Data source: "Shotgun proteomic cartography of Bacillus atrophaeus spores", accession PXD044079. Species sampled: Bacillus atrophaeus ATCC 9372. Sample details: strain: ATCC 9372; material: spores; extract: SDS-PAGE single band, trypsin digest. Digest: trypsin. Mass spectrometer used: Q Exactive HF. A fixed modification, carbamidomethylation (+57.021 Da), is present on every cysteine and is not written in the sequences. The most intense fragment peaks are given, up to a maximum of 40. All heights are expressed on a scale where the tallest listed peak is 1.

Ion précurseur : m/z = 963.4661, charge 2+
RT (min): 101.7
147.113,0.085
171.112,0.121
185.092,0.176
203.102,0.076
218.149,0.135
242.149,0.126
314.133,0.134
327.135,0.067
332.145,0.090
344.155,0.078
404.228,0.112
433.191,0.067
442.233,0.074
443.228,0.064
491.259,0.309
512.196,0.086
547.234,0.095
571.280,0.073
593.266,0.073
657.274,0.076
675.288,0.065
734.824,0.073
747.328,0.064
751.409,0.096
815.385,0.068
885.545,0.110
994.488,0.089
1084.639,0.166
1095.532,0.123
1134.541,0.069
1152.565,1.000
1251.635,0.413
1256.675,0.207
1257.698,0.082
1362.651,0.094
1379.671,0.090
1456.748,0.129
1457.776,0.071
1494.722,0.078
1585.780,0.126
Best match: TTETNQVGTNEFLSWAK, confident
PTMs: none | Intensity explained: 65% | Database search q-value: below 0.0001 | From protein: non-reducing end alpha-L-arabinofuranosidase (BATR1942_12120, A0ABN3ZCB6) | Position in protein: 99-115 | Order not fixed by the main ion series: N10-E11, F12-L13
Peak annotations: y1 (147.113), b2-H2O (185.092), b2 (203.102), y2 (218.149), b3-H2O (314.133), b3 (332.145), internal TNQ (344.155), y3 (404.228), b4 (433.191), y4 (491.259), b5 (547.234), b6-H2O (657.274), b6 (675.288), y6 (751.409), y8 (994.488), y9 (1095.532), y10-H2O (1134.541), y10 (1152.565), y11 (1251.635), y12-NH3 (1362.651), y12 (1379.671)